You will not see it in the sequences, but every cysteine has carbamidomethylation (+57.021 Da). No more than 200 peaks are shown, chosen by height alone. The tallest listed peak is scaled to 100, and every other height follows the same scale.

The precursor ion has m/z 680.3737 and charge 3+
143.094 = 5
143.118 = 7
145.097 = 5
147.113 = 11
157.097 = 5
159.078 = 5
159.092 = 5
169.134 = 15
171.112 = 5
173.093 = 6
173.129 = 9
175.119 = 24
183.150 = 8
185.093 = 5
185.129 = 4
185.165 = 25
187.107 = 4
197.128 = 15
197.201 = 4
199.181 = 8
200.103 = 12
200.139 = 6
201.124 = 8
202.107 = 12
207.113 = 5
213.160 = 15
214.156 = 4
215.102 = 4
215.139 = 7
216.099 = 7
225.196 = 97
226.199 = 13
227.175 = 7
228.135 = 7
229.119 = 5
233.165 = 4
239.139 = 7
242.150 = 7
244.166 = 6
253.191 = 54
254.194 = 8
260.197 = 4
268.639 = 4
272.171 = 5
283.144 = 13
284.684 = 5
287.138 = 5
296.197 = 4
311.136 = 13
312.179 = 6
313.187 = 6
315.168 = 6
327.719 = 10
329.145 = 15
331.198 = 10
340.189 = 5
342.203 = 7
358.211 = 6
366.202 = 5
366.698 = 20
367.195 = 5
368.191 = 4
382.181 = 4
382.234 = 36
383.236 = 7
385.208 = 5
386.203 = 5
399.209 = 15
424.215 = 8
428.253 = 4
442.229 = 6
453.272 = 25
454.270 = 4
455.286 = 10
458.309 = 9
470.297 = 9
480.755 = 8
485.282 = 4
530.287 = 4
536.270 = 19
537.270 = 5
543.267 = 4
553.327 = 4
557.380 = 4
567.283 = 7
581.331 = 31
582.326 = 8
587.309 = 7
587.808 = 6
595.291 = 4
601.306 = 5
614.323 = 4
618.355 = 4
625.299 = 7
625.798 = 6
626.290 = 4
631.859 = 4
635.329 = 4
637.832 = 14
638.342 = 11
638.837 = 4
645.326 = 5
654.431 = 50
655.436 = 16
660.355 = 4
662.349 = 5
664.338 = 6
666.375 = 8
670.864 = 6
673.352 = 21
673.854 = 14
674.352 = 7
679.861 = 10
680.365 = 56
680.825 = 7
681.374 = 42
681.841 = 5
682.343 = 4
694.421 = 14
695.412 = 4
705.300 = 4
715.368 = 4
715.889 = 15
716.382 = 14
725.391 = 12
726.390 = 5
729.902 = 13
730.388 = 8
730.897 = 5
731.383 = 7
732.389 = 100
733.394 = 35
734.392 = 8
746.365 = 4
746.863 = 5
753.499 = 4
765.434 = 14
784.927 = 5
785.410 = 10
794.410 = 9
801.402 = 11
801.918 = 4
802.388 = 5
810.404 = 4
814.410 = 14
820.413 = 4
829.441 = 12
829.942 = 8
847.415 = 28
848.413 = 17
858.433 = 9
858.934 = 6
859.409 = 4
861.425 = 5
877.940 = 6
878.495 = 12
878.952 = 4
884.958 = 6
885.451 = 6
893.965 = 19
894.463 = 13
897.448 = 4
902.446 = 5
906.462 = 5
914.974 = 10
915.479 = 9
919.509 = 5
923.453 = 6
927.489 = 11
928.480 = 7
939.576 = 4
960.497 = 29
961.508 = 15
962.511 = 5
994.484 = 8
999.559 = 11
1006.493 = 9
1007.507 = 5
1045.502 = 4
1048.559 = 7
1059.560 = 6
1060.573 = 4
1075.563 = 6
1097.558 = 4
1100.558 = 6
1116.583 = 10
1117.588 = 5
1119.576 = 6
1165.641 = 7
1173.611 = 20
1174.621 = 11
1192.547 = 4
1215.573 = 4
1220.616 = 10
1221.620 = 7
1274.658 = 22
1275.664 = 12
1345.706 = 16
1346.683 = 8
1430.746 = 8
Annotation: 175.12 = y1, 312.18 = y2, 399.21 = y3, 536.27 = y4, 268.64 = y4²⁺, 635.33 = y5, 732.39 = y6, 366.70 = y6²⁺, 847.42 = y7, 424.22 = y7²⁺, 960.50 = y8, 480.76 = y8²⁺, 1059.56 = y9, 530.29 = y9²⁺, 1116.58 = y10, 1173.61 = y11, 587.31 = y11²⁺, 1274.66 = y12, 637.83 = y12²⁺, 1345.71 = y13, 673.35 = y13²⁺, 729.90 = y14²⁺, 829.44 = y16²⁺, 893.97 = y17²⁺, 253.19 = b2, 382.23 = b3, 453.27 = b4, 581.33 = b5, 694.42 = b6, 382.18 = y3-NH3, 715.37 = y6-NH3, 664.34 = y13-H2O²⁺, 784.93 = y15-H2O²⁺, 785.41 = y15-NH3²⁺, 884.96 = y17-H2O²⁺, 225.20 = a2, 145.10 = internal-AT-CO, 157.10 = internal-GV, 159.08 = internal-TG, 169.13 = internal-PV-CO, 173.09 = internal-AT, 185.13 = internal-IA, 185.17 = internal-VI-CO, 197.13 = internal-PV, 200.10 = internal-AQ, 201.12 = internal-ID-CO, 213.16 = internal-VI, 214.16 = internal-QI-CO, 216.10 = internal-TGG, 229.12 = internal-ID, 242.15 = internal-QI, 311.14 = internal-EAQ-H2O, 313.19 = internal-AQI, 315.17 = internal-TGGV, 329.15 = internal-EAQ, 385.21 = internal-GVID, 442.23 = internal-LEAQ, 226.20 = a2 13C, 254.19 = b2 13C, 383.24 = b3 13C, 537.27 = y4 13C, 587.81 = y11²⁺ 13C, 673.85 = y13²⁺ 13C, 674.35 = y13²⁺ 13C2, 733.39 = y6 13C, 734.39 = y6 13C2, 829.94 = y16²⁺ 13C, 848.41 = y7 13C, 894.46 = y17²⁺ 13C, 961.51 = y8 13C, 962.51 = y8 13C2, 1117.59 = y10 13C, 1174.62 = y11 13C, 1275.66 = y12 13C
Shortlist:
* [Delta:H(2)C(2)]-LLEAQIATGGVIDPVHSHR [very likely, 90%]
Explained intensity: 54%
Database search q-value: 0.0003
Protein match: Epiplakin (Eppk1, Q8R0W0)
Species: Mus musculus
Observed mass: 2038.099 Da

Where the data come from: Sample from Mus musculus. Sample conditions: strain: C57BL/6; material: jejunum enterocytes. Proteins were digested with trypsin. Fragmented by HCD.